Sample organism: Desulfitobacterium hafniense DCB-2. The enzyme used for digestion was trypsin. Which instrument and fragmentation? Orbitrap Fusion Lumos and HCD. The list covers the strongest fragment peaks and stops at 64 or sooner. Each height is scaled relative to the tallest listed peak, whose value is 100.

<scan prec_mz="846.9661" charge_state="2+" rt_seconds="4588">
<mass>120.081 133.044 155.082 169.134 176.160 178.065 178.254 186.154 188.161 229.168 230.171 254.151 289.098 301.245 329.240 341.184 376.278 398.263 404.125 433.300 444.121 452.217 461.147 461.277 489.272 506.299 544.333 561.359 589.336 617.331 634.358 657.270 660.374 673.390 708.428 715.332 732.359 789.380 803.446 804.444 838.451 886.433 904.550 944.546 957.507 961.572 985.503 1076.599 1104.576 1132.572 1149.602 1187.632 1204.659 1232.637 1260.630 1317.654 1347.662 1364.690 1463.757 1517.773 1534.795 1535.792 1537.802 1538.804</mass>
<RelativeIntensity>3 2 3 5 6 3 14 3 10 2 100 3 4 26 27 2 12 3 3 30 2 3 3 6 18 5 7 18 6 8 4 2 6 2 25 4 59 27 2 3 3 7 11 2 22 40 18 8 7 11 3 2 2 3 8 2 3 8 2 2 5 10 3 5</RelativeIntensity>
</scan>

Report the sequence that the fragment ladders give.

The precursor sits at m/z 846.9661 with charge 2+, so the neutral mass is 1691.918 Da.

y ladder as read from the C-terminus, with water plus a proton (19.018) as the base:
y1 376.278: +357.260 = K(+229.16)
y2 433.300: +57.022 = G
y3 561.359: +128.059 = Q
y4 708.428: +147.069 = F
y6 904.550: +196.122 = a gap that may be P + V (this step gives no order)
y7 961.572: +57.022 = G
y8 1076.599: +115.027 = D
y9 1204.659: +128.060 = Q
y10 1364.690: +160.031 = C(+57.02)
Spacing between the final y ion and MH+: 328.23 = V with the terminal +229.16

Reading the b ions from the N-terminus, with a proton (1.007) as the start:
b1 329.240: +328.233 = V with the terminal +229.16
b2 489.272: +160.032 = C(+57.02)
b3 617.331: +128.059 = Q
b4 732.359: +115.028 = D
b5 789.380: +57.021 = G
b6 886.433: +97.053 = P
b7 985.503: +99.070 = V
b8 1132.572: +147.069 = F
b9 1260.630: +128.058 = Q
b10 1317.654: +57.024 = G
Delta (MH+ - H2O - last b): 357.26 = K(+229.16)

Spectrum assigned to (+229.16)-VC(+57.02)QDGPVFQGK(+229.16) (calc. 1691.907 Da).

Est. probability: 99%
What each peak is:
120.081 imm F
133.044 imm C(cam)
155.082 int GP
230.171 tag ion
254.151 int GPV
289.098 int C(+57.02)Q
301.245 a1
329.240 b1
376.278 y1
404.125 int C(+57.02)QD
433.300 y2
461.147 int C(+57.02)QDG
461.277 a2
489.272 b2
544.333 y3-NH3
561.359 y3
589.336 a3
617.331 b3
708.428 y4
715.332 b4-NH3
732.359 b4
789.380 b5
838.451 p-NH3^2
886.433 b6
904.550 y6
944.546 y7-NH3
957.507 a7
961.572 y7
985.503 b7
1076.599 y8
1104.576 a8
1132.572 b8
1187.632 y9-NH3
1204.659 y9
1232.637 a9
1260.630 b9
1317.654 b10
1347.662 y10-NH3
1364.690 y10